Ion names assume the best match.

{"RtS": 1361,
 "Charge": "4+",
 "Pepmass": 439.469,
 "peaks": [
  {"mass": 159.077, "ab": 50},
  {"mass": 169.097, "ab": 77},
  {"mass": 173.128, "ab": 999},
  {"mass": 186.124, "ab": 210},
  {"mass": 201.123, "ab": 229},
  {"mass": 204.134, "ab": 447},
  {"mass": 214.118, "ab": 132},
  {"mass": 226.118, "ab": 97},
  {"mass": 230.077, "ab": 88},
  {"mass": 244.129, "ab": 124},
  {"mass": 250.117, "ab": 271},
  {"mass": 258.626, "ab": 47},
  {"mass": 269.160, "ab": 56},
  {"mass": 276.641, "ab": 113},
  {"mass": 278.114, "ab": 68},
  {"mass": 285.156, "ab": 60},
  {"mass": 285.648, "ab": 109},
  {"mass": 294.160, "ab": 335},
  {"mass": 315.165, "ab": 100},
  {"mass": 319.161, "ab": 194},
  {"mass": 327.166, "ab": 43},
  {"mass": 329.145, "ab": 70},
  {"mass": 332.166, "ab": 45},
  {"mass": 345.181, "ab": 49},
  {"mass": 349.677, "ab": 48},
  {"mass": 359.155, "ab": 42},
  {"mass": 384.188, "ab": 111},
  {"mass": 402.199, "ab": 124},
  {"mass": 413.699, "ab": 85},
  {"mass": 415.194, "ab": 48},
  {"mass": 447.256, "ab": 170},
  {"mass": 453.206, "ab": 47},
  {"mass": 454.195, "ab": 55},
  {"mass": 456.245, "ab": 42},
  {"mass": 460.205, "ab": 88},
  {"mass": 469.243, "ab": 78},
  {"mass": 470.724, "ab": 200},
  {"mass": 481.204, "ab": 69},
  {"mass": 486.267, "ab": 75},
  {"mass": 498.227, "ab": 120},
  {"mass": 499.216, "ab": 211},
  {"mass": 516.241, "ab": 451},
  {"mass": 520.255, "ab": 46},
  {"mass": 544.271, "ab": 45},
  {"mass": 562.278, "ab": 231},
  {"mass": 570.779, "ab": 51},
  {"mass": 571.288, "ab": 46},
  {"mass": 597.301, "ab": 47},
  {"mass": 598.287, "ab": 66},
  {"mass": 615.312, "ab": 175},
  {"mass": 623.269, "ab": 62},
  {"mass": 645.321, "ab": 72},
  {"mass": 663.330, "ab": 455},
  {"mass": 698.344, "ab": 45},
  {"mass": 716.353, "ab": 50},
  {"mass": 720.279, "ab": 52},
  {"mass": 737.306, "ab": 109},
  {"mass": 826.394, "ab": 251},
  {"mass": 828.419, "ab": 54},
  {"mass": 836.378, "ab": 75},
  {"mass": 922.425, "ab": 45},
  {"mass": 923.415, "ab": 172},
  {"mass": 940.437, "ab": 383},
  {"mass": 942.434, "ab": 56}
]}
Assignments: y2 at 204.13 | y3 at 319.16 | y4 at 447.26 | y5 at 562.28 | y6 at 663.33 | y6++ at 332.17 | y7 at 826.39 | y7++ at 413.70 | y8 at 940.44 | y8++ at 470.72 | y9++ at 520.26 | y10++ at 570.78 | b2 at 159.08 | b4 at 402.20 | b5 at 516.24 | b5++ at 258.63 | b6 at 615.31 | b7 at 716.35 | b11++ at 597.30 | y2-H2O at 186.12 | y5-H2O at 544.27 | y6-H2O at 645.32 | y8-H2O at 922.43 | y8-NH3 at 923.42 | b3-H2O at 269.16 | b4-H2O at 384.19 | b5-H2O at 498.23 | b5-NH3 at 499.22 | b6-NH3 at 598.29 | b7-H2O at 698.34 | b7-H2O++ at 349.68 | internal VT-CO at 173.13 | internal VT at 201.12 | internal NV at 214.12 | internal DN at 230.08 | internal KD at 244.13 | internal NY-CO at 250.12 | internal NY at 278.11 | internal NVT at 315.17 | internal DNV at 329.15 | internal DKD at 359.16 | internal GKDN at 415.19 | internal TDKD at 460.21
Candidates, best first:
  TGKDNVTVNYTDKDGK, very strong, 99%
Cleavages seen: 12 of 15
Protein: Dihydrolipoyl dehydrogenase (odhL, Q1LLP9)
Position in protein: 251-266
Measured neutral mass: 1753.847 Da
Order not fixed by the main ion series: T1-G2, K3-D4, G15-K16

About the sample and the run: The specimen is from Cupriavidus metallidurans CH34. Experimental condition: medium: Tris-buffered mineral salt medium with sodium gluconate. The proteins had been digested by trypsin. Setup: Orbitrap Exploris 480, HCD.